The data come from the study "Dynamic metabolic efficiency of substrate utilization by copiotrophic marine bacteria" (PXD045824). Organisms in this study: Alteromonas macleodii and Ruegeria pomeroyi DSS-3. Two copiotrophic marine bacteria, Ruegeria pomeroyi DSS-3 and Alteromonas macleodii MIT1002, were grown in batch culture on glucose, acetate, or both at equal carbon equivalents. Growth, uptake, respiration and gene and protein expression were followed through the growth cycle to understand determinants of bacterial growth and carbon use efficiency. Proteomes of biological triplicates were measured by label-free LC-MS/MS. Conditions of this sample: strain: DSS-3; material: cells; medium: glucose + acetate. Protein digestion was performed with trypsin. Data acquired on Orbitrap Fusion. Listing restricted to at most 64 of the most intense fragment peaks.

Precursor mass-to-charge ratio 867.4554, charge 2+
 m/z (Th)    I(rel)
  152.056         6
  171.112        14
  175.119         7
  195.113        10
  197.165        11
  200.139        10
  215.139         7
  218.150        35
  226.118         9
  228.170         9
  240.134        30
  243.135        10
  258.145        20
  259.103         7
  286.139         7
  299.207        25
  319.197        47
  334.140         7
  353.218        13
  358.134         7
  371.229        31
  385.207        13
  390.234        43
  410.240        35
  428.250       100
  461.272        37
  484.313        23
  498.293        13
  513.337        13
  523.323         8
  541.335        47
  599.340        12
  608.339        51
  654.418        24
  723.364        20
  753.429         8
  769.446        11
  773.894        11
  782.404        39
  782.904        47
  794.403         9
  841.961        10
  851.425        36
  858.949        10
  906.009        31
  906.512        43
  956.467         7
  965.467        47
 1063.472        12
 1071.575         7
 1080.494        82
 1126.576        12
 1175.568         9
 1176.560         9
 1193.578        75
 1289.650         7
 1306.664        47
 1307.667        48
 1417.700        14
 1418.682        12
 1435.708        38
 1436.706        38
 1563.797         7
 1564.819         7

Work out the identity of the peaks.
218.150 y2 +AK, 319.197 y3 +T, 390.234 y4 +A, 461.272 y5 +A, 608.339 y6 +F, 723.364 y7 +D, 794.403 y8 +A, 851.425 y9 +G, 965.467 y10 +N, 1080.494 y11 +D, 1193.578 y12 +L, 1306.664 y13 +L, 1435.708 y14 +E, 1563.797 y15 +K, 782.404 y15^2, 171.112 b2 +AV, 299.207 b3 +K, 428.250 b4 +E, 541.335 b5 +L, 654.418 b6 +L, 769.446 b7 +D, 1126.576 b11, 200.139 y2-18, 1063.472 y11-17, 1175.568 y12-18, 1176.560 y12-17, 1417.700 y14-18, 1418.682 y14-17, 773.894 y15-17^2, 410.240 b4-18, 523.323 b5-18, 513.337 a5, 858.949 p-17^2, 215.139 internal EL-28, 228.170 internal VK, 240.134 internal KE-18, 243.135 internal EL, 258.145 internal KE, 334.140 internal ADF, 353.218 internal KEL-18, 358.134 internal DNGA, 371.229 internal KEL, 484.313 internal KELL, 782.904 y15^2 iso1, 1307.667 y13 iso1, 1436.706 y14 iso1

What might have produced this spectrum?
AVKELLDNGADFAATAK
Est. probability: 99%
Competing matches: none close

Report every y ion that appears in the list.
y2, y3, y4, y5, y6, y7, y8, y9, y10, y11, y12, y13, y14 and y15.

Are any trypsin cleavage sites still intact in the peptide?
The missed-cleavage count is 1, with no cut after K3.